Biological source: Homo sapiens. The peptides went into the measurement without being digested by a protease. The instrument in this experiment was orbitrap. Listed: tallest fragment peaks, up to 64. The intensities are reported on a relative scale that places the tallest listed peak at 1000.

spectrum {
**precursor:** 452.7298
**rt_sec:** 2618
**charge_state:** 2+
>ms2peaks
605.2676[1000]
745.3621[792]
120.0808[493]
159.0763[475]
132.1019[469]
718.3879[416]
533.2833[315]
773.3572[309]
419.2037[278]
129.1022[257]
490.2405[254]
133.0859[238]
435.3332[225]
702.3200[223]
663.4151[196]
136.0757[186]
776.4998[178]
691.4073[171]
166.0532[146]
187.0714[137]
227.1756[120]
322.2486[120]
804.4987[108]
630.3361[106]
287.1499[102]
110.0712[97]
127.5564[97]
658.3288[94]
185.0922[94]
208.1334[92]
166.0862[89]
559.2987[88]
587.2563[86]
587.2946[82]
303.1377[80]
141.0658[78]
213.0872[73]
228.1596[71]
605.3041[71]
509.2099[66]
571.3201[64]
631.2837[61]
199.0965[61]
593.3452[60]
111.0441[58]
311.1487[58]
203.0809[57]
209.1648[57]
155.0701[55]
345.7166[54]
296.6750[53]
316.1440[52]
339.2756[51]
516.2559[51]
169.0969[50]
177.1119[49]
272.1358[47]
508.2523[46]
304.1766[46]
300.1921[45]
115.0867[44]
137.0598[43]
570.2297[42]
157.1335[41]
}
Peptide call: DAFRDPAI 99%
Mods: none
Formula: C40H61N11O13
Precursor error: +0.0 ppm
Explained intensity: 56%
Backbone bonds with an ion: 6 of 7
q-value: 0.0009
Taxon: Homo sapiens
Observed mass: 903.445 Da
Fragment annotation: {"y1": 132.1019, "y3": 300.1921, "y5": 571.3201, "y6": 718.3879, "b2": 187.0714, "b4": 490.2405, "b5": 605.2676, "b5++": 303.1377, "b6": 702.3200, "b7": 773.3572, "b5-H2O": 587.2563, "a2": 159.0763, "a7": 745.3621, "PA internal": 169.0969, "DP-CO internal": 185.0922, "DP internal": 213.0872, "RD internal": 272.1358, "FR internal": 304.1766, "FRD internal": 419.2037, "FRDP internal": 516.2559, "Imm-F": 120.0808}